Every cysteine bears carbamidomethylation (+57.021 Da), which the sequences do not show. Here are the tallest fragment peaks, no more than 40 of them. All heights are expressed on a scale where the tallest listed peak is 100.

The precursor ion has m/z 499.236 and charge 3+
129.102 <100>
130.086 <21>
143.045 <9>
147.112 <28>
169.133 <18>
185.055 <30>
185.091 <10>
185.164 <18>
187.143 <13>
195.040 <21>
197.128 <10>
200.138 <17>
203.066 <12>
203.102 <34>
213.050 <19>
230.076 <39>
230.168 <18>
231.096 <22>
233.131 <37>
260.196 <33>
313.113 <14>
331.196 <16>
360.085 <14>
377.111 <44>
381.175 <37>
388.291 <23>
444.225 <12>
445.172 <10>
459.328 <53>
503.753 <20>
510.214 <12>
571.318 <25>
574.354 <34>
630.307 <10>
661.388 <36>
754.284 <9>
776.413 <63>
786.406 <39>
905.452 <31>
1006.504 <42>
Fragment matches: {"147.11": "y1 +K", "260.20": "y2 +L", "388.29": "y3 +K", "459.33": "y4 +A", "230.17": "y4^2", "574.35": "y5 +D", "661.39": "y6 +S", "331.20": "y6^2", "776.41": "y7 +D", "905.45": "y8 +E", "1006.50": "y9 +T", "503.75": "y9^2", "230.08": "b2 +DN", "377.11": "b3 +M(ox)", "129.10": "y1-H2O", "130.09": "y1-NH3", "444.23": "y8-H2O^2", "213.05": "b2-NH3", "313.11": "b3-CH4SO", "360.09": "b3-NH3", "185.06": "internal DS-H2O", "200.14": "internal AK", "203.07": "internal DS", "203.10": "internal TE-CO", "231.10": "internal TE"}
Putative peptide: DNM(ox)ITEDSDAKLK (confidence 99%)
PTMs: oxidation on M3
Elemental formula: C60H102N16O26S
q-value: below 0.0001

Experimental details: Species sampled: Mytilus edulis. Sample conditions: material: digestive gland mitochondria; extract: phosphoprotein enrichment; treatment: normoxic control. Proteolysis: trypsin. Instrument of acquisition: Q Exactive.